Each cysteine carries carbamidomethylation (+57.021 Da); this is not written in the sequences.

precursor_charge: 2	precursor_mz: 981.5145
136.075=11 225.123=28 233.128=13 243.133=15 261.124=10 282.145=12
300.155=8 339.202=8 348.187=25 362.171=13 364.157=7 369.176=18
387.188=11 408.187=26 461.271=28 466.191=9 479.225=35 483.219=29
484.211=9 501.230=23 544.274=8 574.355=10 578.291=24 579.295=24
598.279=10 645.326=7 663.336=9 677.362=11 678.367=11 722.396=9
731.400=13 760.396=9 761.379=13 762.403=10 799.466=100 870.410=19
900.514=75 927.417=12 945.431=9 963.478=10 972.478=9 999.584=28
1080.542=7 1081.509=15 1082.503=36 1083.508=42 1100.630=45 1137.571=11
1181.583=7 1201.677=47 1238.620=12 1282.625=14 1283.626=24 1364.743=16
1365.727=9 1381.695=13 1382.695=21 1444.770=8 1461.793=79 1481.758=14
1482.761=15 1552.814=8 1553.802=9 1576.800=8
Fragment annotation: y3 +NSK (348.187), y4 +I (461.271), y5 +I (574.355), y7 +PQ (799.466), y8 +T (900.514), y9 +V (999.584), y10 +T (1100.630), y11 +T (1201.677), y12 +Y (1364.743), y13 +P (1461.793), y13^2 (731.400), b2 +(+42.01)-LS (243.133), b3 +G (300.155), b4 +S (387.188), b5 +N (501.230), b6 +P (598.279), y13-17 (1444.770), y13-18^2 (722.396), b2-18 (225.123), b3-18 (282.145), b4-18 (369.176), b5-18 (483.219), b9-18 (945.431), internal-PY-28 (233.128), internal-PY (261.124), internal-PQI (339.202), internal-PYT (362.171), internal-PYTTVT (663.336), imm. Y (136.075)
Peptide matches:
1) (+42.01)-LSGSNPYTTVTPQIINSK | 80%
2) something else | 20%
Measured neutral mass: 1961.014 Da

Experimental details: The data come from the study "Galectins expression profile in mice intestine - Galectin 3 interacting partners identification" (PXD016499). The sample derives from Mus musculus. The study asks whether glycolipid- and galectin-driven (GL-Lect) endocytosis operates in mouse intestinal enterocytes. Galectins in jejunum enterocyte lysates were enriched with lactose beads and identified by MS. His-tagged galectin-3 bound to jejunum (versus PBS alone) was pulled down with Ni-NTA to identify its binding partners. Proteins were subjected to digestion with trypsin. The fragments were produced by HCD.